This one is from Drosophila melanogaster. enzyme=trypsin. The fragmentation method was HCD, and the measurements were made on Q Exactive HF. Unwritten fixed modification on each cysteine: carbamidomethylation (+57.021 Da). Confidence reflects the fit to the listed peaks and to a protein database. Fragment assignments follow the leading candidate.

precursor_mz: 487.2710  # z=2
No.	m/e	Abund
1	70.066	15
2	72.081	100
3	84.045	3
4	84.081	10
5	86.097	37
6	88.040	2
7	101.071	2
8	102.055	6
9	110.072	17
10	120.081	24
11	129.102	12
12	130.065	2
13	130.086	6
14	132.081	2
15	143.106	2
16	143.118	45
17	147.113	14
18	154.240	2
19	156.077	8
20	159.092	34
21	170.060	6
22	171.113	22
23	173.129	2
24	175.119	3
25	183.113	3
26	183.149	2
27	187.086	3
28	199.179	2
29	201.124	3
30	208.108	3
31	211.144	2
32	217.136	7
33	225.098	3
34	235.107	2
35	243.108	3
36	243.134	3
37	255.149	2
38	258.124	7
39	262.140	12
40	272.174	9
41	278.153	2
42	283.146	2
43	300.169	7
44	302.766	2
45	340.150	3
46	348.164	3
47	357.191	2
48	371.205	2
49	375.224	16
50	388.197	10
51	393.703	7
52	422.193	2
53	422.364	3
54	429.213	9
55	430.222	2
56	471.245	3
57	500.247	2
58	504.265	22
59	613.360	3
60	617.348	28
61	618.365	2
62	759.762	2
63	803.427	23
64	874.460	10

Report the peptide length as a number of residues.
Number of residues: 8.

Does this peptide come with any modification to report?
The answer is no.

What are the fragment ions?
72.081 [imm V] | 84.045 [imm E-18] | 84.081 [imm K-17] | 86.097 [imm L/I] | 88.040 [imm D] | 102.055 [imm E] | 129.102 [y1-18] | 130.086 [y1-17] | 143.118 [a2] | 147.113 [y1] | 159.092 [imm W] | 171.113 [b2] | 243.134 [internal LE] | 258.124 [internal AW] | 262.140 [y2] | 300.169 [y5-18^2] | 357.191 [b3] | 371.205 [internal AWL] | 375.224 [y3] | 393.703 [y6-17^2] | 429.213 [internal WLE] | 471.245 [internal LELD] | 500.247 [internal AWLE] | 504.265 [y4] | 617.348 [y5] | 803.427 [y6] | 874.460 [y7]

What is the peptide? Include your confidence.
1. VAWLELDK 99%

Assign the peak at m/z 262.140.
m/z 262.140 is assigned as y2, that is, the last 2 residues (DK), charge 1+.

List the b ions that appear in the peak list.
b2 and b3.